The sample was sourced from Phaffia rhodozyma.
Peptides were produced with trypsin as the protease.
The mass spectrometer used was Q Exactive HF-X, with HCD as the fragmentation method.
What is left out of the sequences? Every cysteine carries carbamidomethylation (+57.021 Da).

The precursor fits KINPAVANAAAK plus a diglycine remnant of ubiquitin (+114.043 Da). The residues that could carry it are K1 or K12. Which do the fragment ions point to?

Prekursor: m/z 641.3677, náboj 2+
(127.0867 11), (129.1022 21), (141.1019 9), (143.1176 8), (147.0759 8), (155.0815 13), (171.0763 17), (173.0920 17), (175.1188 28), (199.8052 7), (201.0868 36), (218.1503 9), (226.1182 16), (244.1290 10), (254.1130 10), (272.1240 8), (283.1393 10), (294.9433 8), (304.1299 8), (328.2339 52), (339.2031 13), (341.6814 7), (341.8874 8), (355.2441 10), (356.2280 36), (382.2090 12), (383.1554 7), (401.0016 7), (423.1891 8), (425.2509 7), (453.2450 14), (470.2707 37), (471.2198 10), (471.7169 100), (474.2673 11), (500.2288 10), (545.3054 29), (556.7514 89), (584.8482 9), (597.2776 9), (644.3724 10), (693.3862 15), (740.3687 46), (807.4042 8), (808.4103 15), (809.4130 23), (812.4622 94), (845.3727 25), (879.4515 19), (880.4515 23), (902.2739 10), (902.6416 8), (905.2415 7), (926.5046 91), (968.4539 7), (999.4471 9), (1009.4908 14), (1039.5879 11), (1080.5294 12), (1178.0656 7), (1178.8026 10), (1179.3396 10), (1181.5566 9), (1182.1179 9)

The observation of b3 at 470.2707, y6 at 545.3054 and y9 at 812.4622 is consistent with K1 and inconsistent with K12. The site is K1, and the peptide is written K[+114.0429]INPAVANAAAK.

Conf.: 0.99
Explained peaks: y9 (812.46); y10 (926.50); a2 (328.23); b3 (470.27); b2 (356.23); y6 (545.31); y1-H2O (129.10); b3-NH3 (453.25); b2-NH3 (339.20); internal NPAV (382.21); y5 (474.27); y11 (1039.59); y7 (644.37); internal NPA (283.14); y2 (218.15)